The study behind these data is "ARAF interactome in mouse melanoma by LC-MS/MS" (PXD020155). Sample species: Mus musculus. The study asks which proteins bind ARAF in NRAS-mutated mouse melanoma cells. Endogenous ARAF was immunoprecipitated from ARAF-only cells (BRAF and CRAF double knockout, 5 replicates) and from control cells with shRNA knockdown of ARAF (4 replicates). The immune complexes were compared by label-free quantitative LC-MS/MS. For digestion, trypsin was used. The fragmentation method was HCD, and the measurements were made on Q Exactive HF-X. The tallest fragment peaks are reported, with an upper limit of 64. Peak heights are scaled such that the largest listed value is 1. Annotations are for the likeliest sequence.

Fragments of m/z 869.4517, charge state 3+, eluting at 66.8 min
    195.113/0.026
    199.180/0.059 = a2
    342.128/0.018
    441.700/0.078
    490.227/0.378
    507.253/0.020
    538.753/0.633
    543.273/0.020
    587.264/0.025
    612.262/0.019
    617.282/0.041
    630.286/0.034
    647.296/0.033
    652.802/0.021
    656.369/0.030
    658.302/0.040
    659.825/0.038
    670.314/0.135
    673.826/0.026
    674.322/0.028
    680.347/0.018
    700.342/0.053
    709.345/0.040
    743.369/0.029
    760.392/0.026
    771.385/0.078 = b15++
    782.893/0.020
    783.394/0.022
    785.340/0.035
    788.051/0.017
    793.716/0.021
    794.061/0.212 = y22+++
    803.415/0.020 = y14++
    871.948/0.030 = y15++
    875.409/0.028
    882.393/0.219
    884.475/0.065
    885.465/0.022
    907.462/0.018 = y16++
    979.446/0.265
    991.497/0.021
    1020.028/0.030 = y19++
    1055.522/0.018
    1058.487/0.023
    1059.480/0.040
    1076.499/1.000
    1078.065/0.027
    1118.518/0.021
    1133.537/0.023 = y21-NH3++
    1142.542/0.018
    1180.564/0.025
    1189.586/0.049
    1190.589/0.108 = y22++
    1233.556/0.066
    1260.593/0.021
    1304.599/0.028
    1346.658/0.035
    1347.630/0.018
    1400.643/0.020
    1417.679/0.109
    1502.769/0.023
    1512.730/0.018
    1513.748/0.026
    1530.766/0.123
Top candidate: LIPEDGPAAHSPEQVQRLIFCTGK (0.90)
Formula: C115H184N32O35S
Theoretical neutral mass: 2605.3323 Da
Precursor error: +0.4 ppm
Share of listed intensity explained: 12%
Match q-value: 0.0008
Organism: Mus musculus
Measured neutral mass: 2605.333 Da
Likely also present: SSSTGNLLDKDDLALPPPDYGTSSR/3 at m/z 869.42, with 507.253 (y5), 647.296 (b7), 670.314 (y6), 785.340 (y7), 875.409 (b9), 882.393 (y8), 979.446 (y9), 1076.499 (y10), 1189.586 (y11), 1233.556 (b12), 1417.679 (b14), 1530.766 (b15)